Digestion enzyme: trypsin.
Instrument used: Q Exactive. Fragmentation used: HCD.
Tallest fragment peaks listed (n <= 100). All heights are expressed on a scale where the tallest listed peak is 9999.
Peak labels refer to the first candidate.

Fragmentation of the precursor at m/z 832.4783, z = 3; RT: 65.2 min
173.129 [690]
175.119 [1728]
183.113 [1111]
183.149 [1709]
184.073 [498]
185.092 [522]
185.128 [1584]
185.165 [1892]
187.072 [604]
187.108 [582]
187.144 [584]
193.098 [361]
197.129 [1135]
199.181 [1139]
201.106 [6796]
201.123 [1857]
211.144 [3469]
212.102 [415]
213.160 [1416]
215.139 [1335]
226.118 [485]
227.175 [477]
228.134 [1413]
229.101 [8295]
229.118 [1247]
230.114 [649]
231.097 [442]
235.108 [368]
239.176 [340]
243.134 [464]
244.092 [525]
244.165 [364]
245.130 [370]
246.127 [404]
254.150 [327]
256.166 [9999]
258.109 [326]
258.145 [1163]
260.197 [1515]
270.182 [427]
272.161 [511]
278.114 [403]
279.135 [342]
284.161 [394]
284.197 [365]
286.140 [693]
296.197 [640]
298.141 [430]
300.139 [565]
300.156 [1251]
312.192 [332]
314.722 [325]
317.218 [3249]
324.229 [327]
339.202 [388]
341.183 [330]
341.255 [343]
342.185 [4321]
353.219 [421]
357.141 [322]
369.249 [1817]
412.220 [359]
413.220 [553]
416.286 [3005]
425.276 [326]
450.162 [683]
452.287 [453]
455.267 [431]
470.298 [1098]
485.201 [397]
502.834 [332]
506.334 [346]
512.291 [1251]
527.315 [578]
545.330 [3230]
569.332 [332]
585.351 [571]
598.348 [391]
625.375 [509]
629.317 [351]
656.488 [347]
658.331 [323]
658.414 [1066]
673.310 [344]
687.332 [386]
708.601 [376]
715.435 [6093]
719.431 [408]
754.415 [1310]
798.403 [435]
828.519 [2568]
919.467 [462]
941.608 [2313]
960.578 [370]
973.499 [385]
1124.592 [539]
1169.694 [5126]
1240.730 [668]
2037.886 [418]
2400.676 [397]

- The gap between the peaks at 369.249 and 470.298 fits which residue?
  The spacing comes out at 101.049. That corresponds to threonine (T), residue mass 101.048.

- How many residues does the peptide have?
  The peptide is 25 residues long.

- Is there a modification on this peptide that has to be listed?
  No modifications to list.

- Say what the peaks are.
  254.150: int(TVA-H2O), 256.166: b3, 260.197: y2, 270.182: int(VGL), 272.161: int(TVA), 284.197: int(VAI), 286.140: int(EVG), 300.139: int(APM), 300.156: int(GIE), 317.218: y3, 341.255: a4, 342.185: int(PML), 353.219: int(AIAP), 369.249: b4, 413.220: int(IAPM), 416.286: y4, 452.287: b5-H2O, 455.267: int(PMLL), 470.298: b5, 512.291: int(PMLLG), 527.315: y5-H2O, 545.330: y5, 585.351: y11++, 625.375: int(PMLLGI), 658.414: y6, 715.435: y7, 828.519: y8, 941.608: y9, 1124.592: b12-H2O, 1169.694: y11, 1240.730: y12

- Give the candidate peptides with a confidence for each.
  * GVVLTQDGTTVAIAPMLLGIEVGLK, 99%

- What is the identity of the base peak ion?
  The annotation at m/z 256.166 is b3, which stands for the first 3 residues (GVV), charge 1+.

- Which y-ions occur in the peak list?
  y2, y3, y4, y5, y6, y7, y8, y9, y11 and y12.